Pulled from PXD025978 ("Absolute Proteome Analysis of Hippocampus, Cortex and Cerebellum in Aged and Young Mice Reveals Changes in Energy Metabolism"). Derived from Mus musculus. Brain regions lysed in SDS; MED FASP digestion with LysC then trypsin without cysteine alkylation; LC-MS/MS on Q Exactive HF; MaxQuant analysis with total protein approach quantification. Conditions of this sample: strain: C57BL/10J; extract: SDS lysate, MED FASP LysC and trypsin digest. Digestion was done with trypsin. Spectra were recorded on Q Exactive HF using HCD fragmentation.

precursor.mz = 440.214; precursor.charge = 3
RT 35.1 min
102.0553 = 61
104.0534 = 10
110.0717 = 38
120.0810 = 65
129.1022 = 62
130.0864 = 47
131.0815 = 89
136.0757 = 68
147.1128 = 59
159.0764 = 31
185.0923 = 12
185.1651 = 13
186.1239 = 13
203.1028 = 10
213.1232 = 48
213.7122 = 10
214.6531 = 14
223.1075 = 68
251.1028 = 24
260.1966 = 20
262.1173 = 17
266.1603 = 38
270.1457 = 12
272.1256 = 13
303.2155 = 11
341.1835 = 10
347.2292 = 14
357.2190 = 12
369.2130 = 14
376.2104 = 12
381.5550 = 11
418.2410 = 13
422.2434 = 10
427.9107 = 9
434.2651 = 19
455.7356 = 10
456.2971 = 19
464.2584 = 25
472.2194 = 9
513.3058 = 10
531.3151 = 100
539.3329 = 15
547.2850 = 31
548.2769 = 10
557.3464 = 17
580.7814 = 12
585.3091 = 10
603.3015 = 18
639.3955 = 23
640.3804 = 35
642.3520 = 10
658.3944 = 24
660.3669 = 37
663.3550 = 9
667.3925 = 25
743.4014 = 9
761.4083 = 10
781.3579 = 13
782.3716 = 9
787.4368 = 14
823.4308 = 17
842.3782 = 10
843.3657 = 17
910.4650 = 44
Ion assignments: 147.1128 -> y1 | 303.2155 -> y2 | 418.2410 -> y3 | 547.2850 -> y4 | 660.3669 -> y5 | 823.4308 -> y6 | 910.4650 -> y7 | 455.7356 -> y7 2+ | 580.7814 -> y9 2+ | 159.0764 -> b2 | 129.1022 -> y1-H2O | 130.0864 -> y1-NH3 | 642.3520 -> y5-H2O | 131.0815 -> a2 | 102.0553 -> imm E | 136.0757 -> imm Y
Sequence: SASYSYLEDRK (0.99)
Formula: C57H87N15O21
Calculated mass: 1317.6201 Da
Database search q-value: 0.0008
Protein's organism: Mus musculus
Residues whose order the peaks leave open: S1-A2, S3-Y4